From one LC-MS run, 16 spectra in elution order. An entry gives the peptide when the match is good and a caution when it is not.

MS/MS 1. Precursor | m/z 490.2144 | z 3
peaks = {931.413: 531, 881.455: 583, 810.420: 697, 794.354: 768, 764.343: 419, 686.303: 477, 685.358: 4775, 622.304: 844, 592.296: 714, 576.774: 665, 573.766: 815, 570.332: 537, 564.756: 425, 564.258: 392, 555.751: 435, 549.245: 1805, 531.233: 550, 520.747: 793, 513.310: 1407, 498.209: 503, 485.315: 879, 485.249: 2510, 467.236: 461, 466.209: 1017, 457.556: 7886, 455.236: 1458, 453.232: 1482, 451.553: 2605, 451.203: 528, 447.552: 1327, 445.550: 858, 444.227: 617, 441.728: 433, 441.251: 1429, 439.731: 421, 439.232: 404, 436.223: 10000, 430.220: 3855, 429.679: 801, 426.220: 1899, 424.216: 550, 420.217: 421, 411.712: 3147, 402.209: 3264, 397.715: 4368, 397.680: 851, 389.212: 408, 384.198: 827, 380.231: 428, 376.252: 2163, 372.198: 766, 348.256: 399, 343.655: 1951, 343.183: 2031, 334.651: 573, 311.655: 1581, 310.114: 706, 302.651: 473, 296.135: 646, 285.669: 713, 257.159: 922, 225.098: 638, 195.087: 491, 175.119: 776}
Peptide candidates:
1) (+304.21)-AHGDHM(+15.99)AS(+79.97)SR (55%)
2) (+304.21)-AHGDHM(+15.99)ASS(+79.97)R (45%)
The fragments leave the site open.
Marked peaks (top candidate): 175.12 = y_1; 257.16 = b_2^2+; 285.67 = b_3^2+; 310.11 = internal HGD; 343.18 = b_4^2+; 343.66 = y_6-H3PO4^2+; 348.26 = a_1; 376.25 = b_1; 402.21 = y_4-H3PO4; 411.71 = b_5^2+; 429.68 = y_8-H3PO4^2+; 457.56 = precursor-H3PO4^3+; 485.32 = a_2; 498.21 = y_9-H3PO4^2+; 513.31 = b_2; 520.75 = b_7^2+; 549.25 = y_5-H3PO4; 570.33 = b_3; 685.36 = b_4; 686.30 = y_6-H3PO4

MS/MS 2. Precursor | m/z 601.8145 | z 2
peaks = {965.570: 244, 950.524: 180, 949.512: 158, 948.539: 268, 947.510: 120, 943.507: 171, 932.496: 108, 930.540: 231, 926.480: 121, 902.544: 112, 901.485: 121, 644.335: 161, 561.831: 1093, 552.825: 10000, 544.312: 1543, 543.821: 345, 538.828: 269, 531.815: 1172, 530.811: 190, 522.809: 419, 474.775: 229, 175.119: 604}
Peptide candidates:
1) (+304.21)-RAS(+79.97)VTER (60%)
2) (+304.21)-RASVT(+79.97)ER (25%)
The fragments leave the site open.
Marked peaks (top candidate): 175.12 = y_1; 552.83 = precursor-H3PO4^2+; 644.34 = y_6-H3PO4; 930.54 = b_6-H3PO4

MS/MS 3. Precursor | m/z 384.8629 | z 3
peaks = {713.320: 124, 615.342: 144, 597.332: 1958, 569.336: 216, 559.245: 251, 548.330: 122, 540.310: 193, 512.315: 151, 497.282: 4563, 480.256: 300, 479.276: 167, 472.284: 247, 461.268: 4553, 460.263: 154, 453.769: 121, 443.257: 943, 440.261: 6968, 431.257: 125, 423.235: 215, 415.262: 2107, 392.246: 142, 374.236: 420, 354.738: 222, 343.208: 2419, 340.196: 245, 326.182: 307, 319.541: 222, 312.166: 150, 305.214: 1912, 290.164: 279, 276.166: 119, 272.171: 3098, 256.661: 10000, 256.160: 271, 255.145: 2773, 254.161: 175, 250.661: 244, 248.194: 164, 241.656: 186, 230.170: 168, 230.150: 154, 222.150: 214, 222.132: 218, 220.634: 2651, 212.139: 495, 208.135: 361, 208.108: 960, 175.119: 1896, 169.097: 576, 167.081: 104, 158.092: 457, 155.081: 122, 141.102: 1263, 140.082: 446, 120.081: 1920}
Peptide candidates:
1) (+304.21)-SS(+79.97)PGPAPR (95%)
2) (+304.21)-S(+79.97)SPGPAPR (5%)
The fragments leave the site open.
Precursor mass error: +0.7 ppm
Order not shown by the fragments: none
Marked peaks (top candidate): 141.10 = internal PA-CO; 155.08 = internal PG; 158.09 = y_1-NH3; 169.10 = internal PA; 175.12 = y_1; 220.63 = y_4^2+; 254.16 = y_2-H2O; 255.15 = y_2-NH3; 272.17 = y_2; 305.21 = intact tag; 326.18 = y_3-NH3; 343.21 = y_3; 392.25 = b_1; 423.24 = y_4-NH3; 440.26 = y_4; 461.27 = b_2-H3PO4; 480.26 = y_5-NH3; 497.28 = y_5; 559.25 = b_2; 615.34 = b_4-H3PO4; 713.32 = b_4

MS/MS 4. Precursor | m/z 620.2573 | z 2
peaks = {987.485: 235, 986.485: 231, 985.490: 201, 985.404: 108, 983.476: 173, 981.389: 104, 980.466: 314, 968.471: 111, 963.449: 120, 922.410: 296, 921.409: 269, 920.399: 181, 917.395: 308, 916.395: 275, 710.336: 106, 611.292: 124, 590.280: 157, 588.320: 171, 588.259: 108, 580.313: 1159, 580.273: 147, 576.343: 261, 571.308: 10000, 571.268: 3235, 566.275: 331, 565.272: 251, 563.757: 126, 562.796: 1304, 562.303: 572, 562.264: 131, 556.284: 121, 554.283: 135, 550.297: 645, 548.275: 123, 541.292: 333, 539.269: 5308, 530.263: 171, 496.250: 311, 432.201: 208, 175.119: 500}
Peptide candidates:
1) (+304.21)-M(+15.99)EEMGS(+79.97)R (90%)
Precursor mass error: +0.3 ppm
Order not shown by the fragments: M1-E3, M4-S6
Marked peaks: 175.12 = y_1; 432.20 = y_4-H3PO4; 571.27 = precursor-H3PO4^2+; 588.26 = precursor-CH4SO^2+; 710.34 = b_3

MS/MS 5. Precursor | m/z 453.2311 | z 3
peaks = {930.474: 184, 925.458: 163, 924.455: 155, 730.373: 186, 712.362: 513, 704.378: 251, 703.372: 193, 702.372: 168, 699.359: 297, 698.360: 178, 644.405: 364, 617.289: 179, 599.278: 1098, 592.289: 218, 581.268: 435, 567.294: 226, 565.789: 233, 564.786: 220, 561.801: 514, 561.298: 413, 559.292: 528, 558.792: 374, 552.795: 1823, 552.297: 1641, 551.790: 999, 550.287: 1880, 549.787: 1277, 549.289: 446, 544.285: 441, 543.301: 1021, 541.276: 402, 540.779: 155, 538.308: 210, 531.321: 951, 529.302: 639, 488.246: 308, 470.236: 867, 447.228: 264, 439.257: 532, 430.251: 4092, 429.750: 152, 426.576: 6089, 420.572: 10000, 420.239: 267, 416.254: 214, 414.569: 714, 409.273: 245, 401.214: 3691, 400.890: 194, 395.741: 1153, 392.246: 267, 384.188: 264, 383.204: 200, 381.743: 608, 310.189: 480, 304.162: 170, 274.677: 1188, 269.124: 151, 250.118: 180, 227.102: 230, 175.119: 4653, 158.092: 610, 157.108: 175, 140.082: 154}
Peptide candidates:
1) (+304.21)-SRIES(+79.97)PER (99%)
Precursor mass error: -0.6 ppm
Order not shown by the fragments: I3-E4
Marked peaks: 157.11 = y_1-H2O; 158.09 = y_1-NH3; 175.12 = y_1; 227.10 = internal PE; 274.68 = b_2^2+; 304.16 = y_2; 383.20 = y_3-H2O; 384.19 = y_3-NH3; 392.25 = b_1; 395.74 = b_4^2+; 401.21 = y_3; 420.57 = precursor-H3PO4^3+; 430.25 = b_5-H3PO4^2+; 447.23 = precursor-H2O^3+; 470.24 = y_4-H3PO4; 531.32 = b_2-NH3; 543.30 = b_7-H3PO4^2+; 592.29 = b_7^2+; 599.28 = y_5-H3PO4; 644.41 = b_3-NH3; 712.36 = y_6-H3PO4

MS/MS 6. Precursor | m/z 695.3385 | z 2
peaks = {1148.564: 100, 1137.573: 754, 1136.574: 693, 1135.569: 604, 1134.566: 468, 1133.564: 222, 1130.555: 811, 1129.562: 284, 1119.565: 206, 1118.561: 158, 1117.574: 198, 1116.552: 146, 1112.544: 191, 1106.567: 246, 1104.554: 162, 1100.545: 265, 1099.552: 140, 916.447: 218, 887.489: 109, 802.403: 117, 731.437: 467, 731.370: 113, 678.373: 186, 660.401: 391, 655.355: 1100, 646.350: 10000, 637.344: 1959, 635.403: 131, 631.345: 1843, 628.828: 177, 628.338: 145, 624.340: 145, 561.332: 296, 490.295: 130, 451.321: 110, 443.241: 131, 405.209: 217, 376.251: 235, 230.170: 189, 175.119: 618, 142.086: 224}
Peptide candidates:
1) (+304.21)-ANAVASS(+79.97)TER (55%)
2) (+304.21)-ANAVAS(+79.97)STER (40%)
The fragments leave the site open.
Marked peaks (top candidate): 175.12 = y_1; 376.25 = b_1; 405.21 = y_3; 490.30 = b_2; 561.33 = b_3; 646.35 = precursor-H3PO4^2+; 660.40 = b_4; 731.37 = y_7-H3PO4; 731.44 = b_5; 802.40 = y_8-H3PO4; 887.49 = b_7-H3PO4; 916.45 = y_9-H3PO4; 1117.57 = b_9-H3PO4

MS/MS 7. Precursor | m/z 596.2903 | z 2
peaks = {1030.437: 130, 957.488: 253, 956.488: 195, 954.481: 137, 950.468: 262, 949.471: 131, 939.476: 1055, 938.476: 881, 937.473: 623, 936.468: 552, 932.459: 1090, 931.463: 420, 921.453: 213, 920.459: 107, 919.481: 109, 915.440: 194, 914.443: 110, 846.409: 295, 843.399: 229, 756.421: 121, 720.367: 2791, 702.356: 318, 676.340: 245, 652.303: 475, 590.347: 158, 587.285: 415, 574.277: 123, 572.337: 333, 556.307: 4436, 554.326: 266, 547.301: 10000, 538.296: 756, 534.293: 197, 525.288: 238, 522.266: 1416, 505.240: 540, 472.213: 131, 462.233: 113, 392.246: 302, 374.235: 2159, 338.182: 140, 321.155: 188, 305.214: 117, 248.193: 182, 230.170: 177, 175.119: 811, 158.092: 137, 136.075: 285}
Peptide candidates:
1) (+304.21)-S(+79.97)PTPSYR (99%)
Precursor mass error: +0.3 ppm
Order not shown by the fragments: P2-T3, P4-S5
Marked peaks: 136.08 = Imm-Y; 158.09 = y_1-NH3; 175.12 = y_1; 305.21 = intact tag; 321.16 = y_2-NH3; 338.18 = y_2; 472.21 = b_1; 505.24 = y_4-NH3; 522.27 = y_4; 547.30 = precursor-H3PO4^2+; 572.34 = b_3-H3PO4; 587.29 = precursor-H2O^2+; 652.30 = b_3-H2O; 702.36 = y_6-H2O; 720.37 = y_6; 756.42 = b_5-H3PO4; 919.48 = b_6-H3PO4

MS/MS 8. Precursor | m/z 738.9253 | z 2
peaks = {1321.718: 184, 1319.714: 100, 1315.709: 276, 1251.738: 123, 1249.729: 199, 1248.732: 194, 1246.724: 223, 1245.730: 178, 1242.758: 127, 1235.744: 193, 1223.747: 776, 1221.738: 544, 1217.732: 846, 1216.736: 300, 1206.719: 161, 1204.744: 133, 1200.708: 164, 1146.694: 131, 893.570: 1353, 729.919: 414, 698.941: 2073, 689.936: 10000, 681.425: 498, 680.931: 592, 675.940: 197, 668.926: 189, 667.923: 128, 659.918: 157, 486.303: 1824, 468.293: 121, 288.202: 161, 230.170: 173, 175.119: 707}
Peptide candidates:
1) (+304.21)-SK(+304.21)S(+79.97)PTLR (90%)
Precursor mass error: +0.2 ppm
Order not shown by the fragments: S1-S3, P4-T5
Marked peaks: 175.12 = y_1; 288.20 = y_2; 468.29 = y_4-H2O; 486.30 = y_4; 689.94 = precursor-H3PO4^2+; 729.92 = precursor-H2O^2+; 893.57 = b_3-H3PO4; 1204.74 = b_6-H3PO4

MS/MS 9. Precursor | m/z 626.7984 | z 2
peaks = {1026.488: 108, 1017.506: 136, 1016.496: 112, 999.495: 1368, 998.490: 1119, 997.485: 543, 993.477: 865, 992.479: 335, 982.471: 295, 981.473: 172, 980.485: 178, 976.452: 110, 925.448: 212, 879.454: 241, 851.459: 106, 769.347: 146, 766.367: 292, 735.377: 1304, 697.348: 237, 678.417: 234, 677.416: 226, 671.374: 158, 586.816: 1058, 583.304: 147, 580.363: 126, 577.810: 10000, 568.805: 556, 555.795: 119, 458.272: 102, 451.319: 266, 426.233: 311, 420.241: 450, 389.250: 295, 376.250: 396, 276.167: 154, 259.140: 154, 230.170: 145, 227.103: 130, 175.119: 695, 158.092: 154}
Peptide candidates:
1) (+304.21)-DYNS(+79.97)LTR (99%)
Precursor mass error: +0.1 ppm
Order not shown by the fragments: none
Marked peaks: 158.09 = y_1-NH3; 175.12 = y_1; 259.14 = y_2-NH3; 276.17 = y_2; 389.25 = y_3; 420.24 = b_1; 458.27 = y_4-H3PO4; 577.81 = precursor-H3PO4^2+; 583.30 = b_2; 697.35 = b_3; 735.38 = y_6-H3PO4; 766.37 = b_4-H3PO4; 879.45 = b_5-H3PO4

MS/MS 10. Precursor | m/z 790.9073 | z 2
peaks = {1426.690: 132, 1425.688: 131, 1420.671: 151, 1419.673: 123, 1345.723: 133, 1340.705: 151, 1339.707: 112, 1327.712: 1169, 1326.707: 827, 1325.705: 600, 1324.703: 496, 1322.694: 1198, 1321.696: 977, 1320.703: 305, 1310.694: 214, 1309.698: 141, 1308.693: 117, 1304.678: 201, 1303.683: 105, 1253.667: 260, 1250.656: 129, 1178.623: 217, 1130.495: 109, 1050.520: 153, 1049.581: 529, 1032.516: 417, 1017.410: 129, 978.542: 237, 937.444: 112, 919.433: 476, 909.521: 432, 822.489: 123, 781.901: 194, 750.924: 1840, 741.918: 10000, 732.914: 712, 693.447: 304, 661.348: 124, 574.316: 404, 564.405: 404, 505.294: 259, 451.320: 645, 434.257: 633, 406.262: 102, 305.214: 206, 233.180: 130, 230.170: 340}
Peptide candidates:
1) (+304.21)-EAS(+79.97)SEELK(+304.21) (98%)
Precursor mass error: +0.6 ppm
Order not shown by the fragments: none
Marked peaks: 305.21 = intact tag; 406.26 = a_1; 434.26 = b_1; 451.32 = y_1; 505.29 = b_2; 564.41 = y_2; 574.32 = b_3-H3PO4; 661.35 = b_4-H3PO4; 693.45 = y_3; 741.92 = precursor-H3PO4^2+; 781.90 = precursor-H2O^2+; 822.49 = y_4; 909.52 = y_5; 919.43 = b_6-H3PO4; 978.54 = y_6-H3PO4; 1017.41 = b_6; 1032.52 = b_7-H3PO4; 1049.58 = y_7-H3PO4; 1130.50 = b_7

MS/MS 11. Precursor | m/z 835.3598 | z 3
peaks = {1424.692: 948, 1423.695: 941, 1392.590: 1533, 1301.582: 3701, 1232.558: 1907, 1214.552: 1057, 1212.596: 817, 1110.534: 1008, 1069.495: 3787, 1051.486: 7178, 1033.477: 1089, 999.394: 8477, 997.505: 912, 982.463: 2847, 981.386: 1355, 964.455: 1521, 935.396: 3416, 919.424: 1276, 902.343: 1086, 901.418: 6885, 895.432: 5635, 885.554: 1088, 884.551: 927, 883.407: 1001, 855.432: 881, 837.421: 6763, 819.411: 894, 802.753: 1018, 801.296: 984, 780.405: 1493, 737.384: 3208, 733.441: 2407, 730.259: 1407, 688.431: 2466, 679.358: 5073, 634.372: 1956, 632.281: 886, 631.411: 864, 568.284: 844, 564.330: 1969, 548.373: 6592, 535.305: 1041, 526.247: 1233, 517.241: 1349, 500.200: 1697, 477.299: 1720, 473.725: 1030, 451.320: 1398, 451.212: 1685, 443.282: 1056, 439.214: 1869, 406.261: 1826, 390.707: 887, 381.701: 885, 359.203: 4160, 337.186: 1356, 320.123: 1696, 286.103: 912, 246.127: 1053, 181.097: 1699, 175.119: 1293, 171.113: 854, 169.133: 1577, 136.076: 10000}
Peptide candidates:
1) (+304.21)-TASDTDSSYC(+57.02)IPTAGM(+15.99)S(+79.97)PSR (99%)
Precursor mass error: +0.3 ppm
Order not shown by the fragments: G15-S17, P18-S19
Marked peaks: 136.08 = Imm-Y; 175.12 = y_1; 359.20 = y_3; 406.26 = b_1; 451.21 = y_9-H3PO4^2+; 477.30 = b_2; 500.20 = y_9^2+; 564.33 = b_3; 632.28 = y_6-H3PO4; 679.36 = b_4; 730.26 = y_6; 780.41 = b_5; 801.30 = y_7; 895.43 = b_6; 901.42 = y_9-H3PO4; 902.34 = y_8; 935.40 = y_9-CH4SO; 964.46 = b_7-H2O; 981.39 = y_9-H2O; 982.46 = b_7; 999.39 = y_9; 1051.49 = b_8-H2O; 1069.50 = b_8; 1214.55 = b_9-H2O; 1232.56 = b_9; 1392.59 = b_10

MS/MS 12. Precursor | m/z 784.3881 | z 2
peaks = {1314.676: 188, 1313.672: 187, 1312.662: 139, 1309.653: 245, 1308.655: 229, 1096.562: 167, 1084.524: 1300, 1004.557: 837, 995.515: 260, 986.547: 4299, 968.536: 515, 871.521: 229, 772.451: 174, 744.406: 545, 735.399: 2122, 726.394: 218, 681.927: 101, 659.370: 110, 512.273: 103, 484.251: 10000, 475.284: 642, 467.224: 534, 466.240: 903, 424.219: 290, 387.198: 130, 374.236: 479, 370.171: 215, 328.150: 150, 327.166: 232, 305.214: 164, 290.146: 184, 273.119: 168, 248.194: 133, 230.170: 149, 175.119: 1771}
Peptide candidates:
1) (+304.21)-S(+79.97)TPSLVDPPDR (98%)
Precursor mass error: +0.1 ppm
Order not shown by the fragments: P3-D7
Marked peaks: 175.12 = y_1; 273.12 = y_2-NH3; 290.15 = y_2; 305.21 = intact tag; 370.17 = y_3-NH3; 387.20 = y_3; 466.24 = y_4-H2O; 467.22 = y_4-NH3; 475.28 = b_2-H3PO4; 484.25 = y_4; 512.27 = internal PSLVD; 659.37 = b_4-H3PO4; 735.40 = precursor-H3PO4^2+; 772.45 = b_5-H3PO4; 871.52 = b_6-H3PO4; 986.55 = b_7-H3PO4; 995.52 = y_9; 1084.52 = b_7; 1096.56 = y_10

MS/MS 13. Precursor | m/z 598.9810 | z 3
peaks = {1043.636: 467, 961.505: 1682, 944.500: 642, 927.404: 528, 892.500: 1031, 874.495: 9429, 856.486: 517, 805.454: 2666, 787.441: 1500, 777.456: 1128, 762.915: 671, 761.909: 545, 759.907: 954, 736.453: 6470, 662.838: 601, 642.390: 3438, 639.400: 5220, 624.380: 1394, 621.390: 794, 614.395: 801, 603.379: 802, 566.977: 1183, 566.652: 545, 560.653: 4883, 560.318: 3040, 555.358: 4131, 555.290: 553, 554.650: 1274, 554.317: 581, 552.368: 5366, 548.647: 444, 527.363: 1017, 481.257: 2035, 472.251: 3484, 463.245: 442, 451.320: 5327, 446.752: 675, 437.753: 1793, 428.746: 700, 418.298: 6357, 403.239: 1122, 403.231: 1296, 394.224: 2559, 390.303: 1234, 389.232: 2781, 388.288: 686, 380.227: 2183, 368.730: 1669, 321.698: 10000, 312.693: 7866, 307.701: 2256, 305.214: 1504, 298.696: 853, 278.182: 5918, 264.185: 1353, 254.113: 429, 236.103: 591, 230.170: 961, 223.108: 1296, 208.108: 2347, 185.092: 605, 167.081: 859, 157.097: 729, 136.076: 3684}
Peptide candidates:
1) (+304.21)-LHSYSS(+79.97)PSTK(+304.21) (85%)
2) (+304.21)-LHSYS(+79.97)SPSTK(+304.21) (15%)
The fragments leave the site open.
Precursor mass error: +0.1 ppm
Order not shown by the fragments: S5-S6
Marked peaks (top candidate): 136.08 = Imm-Y; 157.10 = internal PS-CO; 167.08 = internal PS-H2O; 185.09 = internal PS; 278.18 = b_2^2+; 305.21 = intact tag; 312.69 = b_3-H2O^2+; 321.70 = b_3^2+; 368.73 = y_4^2+; 390.30 = a_1; 394.22 = b_4-H2O^2+; 403.23 = b_4^2+; 403.24 = y_5-H3PO4^2+; 418.30 = b_1; 451.32 = y_1; 481.26 = b_6-H3PO4^2+; 527.36 = a_2; 552.37 = y_2; 555.36 = b_2; 614.40 = a_3; 621.39 = y_3-H2O; 624.38 = b_3-H2O; 639.40 = y_3; 642.39 = b_3; 736.45 = y_4; 777.46 = a_4; 787.44 = b_4-H2O; 805.45 = b_4; 961.51 = b_6-H3PO4

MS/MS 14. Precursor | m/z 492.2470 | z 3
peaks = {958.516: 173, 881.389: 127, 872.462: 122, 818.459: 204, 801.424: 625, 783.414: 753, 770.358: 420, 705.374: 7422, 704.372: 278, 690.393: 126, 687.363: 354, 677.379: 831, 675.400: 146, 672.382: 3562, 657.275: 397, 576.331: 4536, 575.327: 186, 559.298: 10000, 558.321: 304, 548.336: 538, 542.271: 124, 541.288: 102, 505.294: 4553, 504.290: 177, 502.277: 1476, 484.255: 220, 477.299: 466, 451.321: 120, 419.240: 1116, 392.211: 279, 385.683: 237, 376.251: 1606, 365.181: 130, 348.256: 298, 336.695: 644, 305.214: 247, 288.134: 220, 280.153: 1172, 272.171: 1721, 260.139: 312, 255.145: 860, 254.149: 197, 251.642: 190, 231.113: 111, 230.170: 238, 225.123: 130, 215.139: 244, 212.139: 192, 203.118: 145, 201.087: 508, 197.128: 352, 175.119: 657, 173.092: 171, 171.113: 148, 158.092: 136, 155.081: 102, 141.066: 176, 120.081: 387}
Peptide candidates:
1) (+304.21)-AEAELGT(+79.97)FPR (99%)
Precursor mass error: +0.1 ppm
Order not shown by the fragments: G6-T7
Marked peaks: 120.08 = Imm-F; 158.09 = y_1-NH3; 171.11 = internal LG; 173.09 = internal EA-CO; 175.12 = y_1; 201.09 = internal EA; 251.64 = y_4-H3PO4^2+; 255.15 = y_2-NH3; 272.17 = y_2; 280.15 = y_5-H3PO4^2+; 305.21 = intact tag; 336.70 = y_6-H3PO4^2+; 348.26 = a_1; 376.25 = b_1; 385.68 = y_6^2+; 419.24 = y_3; 477.30 = a_2; 502.28 = y_4-H3PO4; 505.29 = b_2; 548.34 = a_3; 558.32 = b_3-H2O; 559.30 = y_5-H3PO4; 576.33 = b_3; 657.28 = y_5; 672.38 = y_6-H3PO4; 677.38 = a_4; 687.36 = b_4-H2O; 705.37 = b_4; 770.36 = y_6; 801.42 = y_7-H3PO4; 818.46 = b_5; 872.46 = y_8-H3PO4; 881.39 = y_7-H2O; 958.52 = b_7-H3PO4

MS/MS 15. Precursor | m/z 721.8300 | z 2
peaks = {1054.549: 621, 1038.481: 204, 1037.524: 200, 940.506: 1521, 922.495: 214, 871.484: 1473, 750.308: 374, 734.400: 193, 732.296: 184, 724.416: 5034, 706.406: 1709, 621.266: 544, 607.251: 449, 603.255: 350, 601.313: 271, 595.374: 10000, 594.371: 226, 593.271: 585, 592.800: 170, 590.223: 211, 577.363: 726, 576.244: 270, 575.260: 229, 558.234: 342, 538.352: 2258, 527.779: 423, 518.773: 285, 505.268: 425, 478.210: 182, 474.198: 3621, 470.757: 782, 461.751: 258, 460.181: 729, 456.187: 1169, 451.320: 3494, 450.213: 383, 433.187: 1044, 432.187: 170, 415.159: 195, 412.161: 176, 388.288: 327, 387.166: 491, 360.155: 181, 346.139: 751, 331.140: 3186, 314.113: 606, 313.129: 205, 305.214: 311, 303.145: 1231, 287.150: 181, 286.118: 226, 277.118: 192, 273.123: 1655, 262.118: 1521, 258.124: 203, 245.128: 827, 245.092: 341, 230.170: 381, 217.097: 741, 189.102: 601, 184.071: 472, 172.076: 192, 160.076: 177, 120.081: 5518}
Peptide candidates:
1) (+42.01)-TFNS(+79.97)FEGSK(+304.21) (99%)
Precursor mass error: +0.2 ppm
Order not shown by the fragments: T1-N3
Marked peaks: 120.08 = Imm-F; 262.12 = internal FN; 273.12 = b_2-H2O; 277.12 = internal FE; 305.21 = intact tag; 387.17 = b_3-H2O; 451.32 = y_1; 470.76 = y_6-H3PO4^2+; 474.20 = b_4-H3PO4; 527.78 = y_7-H3PO4^2+; 538.35 = y_2; 577.36 = y_3-H2O; 595.37 = y_3; 601.31 = y_8-H3PO4^2+; 621.27 = b_5-H3PO4; 706.41 = y_4-H2O; 724.42 = y_4; 750.31 = b_6-H3PO4; 871.48 = y_5; 940.51 = y_6-H3PO4; 1038.48 = y_6; 1054.55 = y_7-H3PO4

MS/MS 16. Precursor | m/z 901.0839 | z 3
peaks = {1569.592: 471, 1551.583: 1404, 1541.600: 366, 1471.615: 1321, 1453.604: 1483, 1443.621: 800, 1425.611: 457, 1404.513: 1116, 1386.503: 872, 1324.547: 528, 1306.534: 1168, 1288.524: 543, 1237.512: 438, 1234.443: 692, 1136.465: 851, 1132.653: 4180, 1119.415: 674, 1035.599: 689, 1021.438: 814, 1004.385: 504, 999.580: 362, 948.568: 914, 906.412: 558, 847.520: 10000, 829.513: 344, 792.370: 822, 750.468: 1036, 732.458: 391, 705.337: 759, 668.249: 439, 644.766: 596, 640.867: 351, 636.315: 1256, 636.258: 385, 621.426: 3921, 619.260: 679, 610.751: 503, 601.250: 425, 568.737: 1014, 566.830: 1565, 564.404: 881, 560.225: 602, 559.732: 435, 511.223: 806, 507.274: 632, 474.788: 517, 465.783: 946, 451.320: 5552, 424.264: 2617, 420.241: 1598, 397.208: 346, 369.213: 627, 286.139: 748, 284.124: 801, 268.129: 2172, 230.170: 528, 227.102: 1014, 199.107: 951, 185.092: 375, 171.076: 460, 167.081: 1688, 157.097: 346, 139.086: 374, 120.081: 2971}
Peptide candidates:
1) (+304.21)-DSES(+79.97)SNDDTSFPSTPEGIK(+304.21) (70%)
2) (+304.21)-DSESS(+79.97)NDDTSFPSTPEGIK(+304.21) (25%)
The fragments leave the site open.
Marked peaks (top candidate): 120.08 = Imm-F; 157.10 = internal PS-CO; 167.08 = internal PS-H2O; 185.09 = internal PS; 199.11 = internal TP; 227.10 = internal PE; 268.13 = internal PST-H2O; 284.12 = internal PEG; 286.14 = internal PST; 397.21 = internal PEGI; 420.24 = b_1; 424.26 = y_5^2+; 451.32 = y_1; 465.78 = y_6-H2O^2+; 474.79 = y_6^2+; 507.27 = b_2; 564.40 = y_2; 566.83 = y_8^2+; 621.43 = y_3; 636.32 = b_3; 705.34 = b_4-H3PO4; 732.46 = y_4-H2O; 750.47 = y_4; 792.37 = b_5-H3PO4; 829.51 = y_5-H2O; 847.52 = y_5; 906.41 = b_6-H3PO4; 948.57 = y_6; 1004.39 = b_6; 1021.44 = b_7-H3PO4; 1035.60 = y_7; 1119.42 = b_7; 1132.65 = y_8; 1136.47 = b_8-H3PO4; 1234.44 = b_8; 1237.51 = b_9-H3PO4; 1324.55 = b_10-H3PO4; 1404.51 = b_10-H2O; 1471.62 = b_11-H3PO4; 1541.60 = a_11; 1551.58 = b_11-H2O; 1569.59 = b_11

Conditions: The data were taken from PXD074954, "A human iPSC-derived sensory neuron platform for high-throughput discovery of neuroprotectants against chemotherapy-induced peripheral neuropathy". This one is from Homo sapiens. Digestion was done with trypsin. Setup: Orbitrap Ascend, HCD.